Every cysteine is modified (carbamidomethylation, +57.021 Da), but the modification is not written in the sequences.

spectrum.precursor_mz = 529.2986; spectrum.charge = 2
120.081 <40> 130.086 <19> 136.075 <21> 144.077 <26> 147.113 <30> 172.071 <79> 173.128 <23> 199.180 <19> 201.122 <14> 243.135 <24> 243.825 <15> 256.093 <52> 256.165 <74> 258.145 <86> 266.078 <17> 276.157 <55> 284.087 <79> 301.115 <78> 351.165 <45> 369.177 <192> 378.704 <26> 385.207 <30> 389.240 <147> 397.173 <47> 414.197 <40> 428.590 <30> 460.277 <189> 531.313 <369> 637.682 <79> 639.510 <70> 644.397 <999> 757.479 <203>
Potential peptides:
1) (carb)-QEILAALEK	85%
2) something else	15%
Formula: C46H80N12O16; Precursor error: +1.1 ppm; Matched intensity: 80%; Backbone bonds with an ion: 8 of 8; Protein match: Prosaposin (PSAP, P07602); Measured neutral mass: 1056.583 Da; Order not fixed by the main ion series: none
Peak assignments:
120.081 <40>(unknown) 130.086 <19>(y1-NH3) 136.075 <21>(unknown) 144.077 <26>(a1) 147.113 <30>(y1) 172.071 <79>(b1) 173.128 <23>(unknown) 199.180 <19>(unknown) 201.122 <14>(unknown) 243.135 <24>(int EI) 243.825 <15>(unknown) 256.093 <52>(unknown) 256.165 <74>(int LAA) 258.145 <86>(y2-H2O) 266.078 <17>(unknown) 276.157 <55>(y2) 284.087 <79>(b2-NH3) 301.115 <78>(b2) 351.165 <45>(unknown) 369.177 <192>(unknown) 378.704 <26>(unknown) 385.207 <30>(int AALE) 389.240 <147>(y3) 397.173 <47>(b3-NH3) 414.197 <40>(b3) 428.590 <30>(unknown) 460.277 <189>(y4) 531.313 <369>(y5) 637.682 <79>(unknown) 639.510 <70>(unknown) 644.397 <999>(y6) 757.479 <203>(y7)

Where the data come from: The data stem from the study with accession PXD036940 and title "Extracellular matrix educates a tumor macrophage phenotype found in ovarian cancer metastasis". Sampled organism(s): Homo sapiens. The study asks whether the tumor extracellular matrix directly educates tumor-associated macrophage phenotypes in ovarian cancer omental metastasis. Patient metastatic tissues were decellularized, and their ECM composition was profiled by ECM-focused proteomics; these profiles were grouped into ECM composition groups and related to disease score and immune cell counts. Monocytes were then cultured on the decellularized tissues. Conditions of this sample: clinical group: ovarian cancer metastasis; extract: ECM enrichment, urea solubilization, trypsin digest. Enzymatic digestion was performed using trypsin. Instrument | Q Exactive.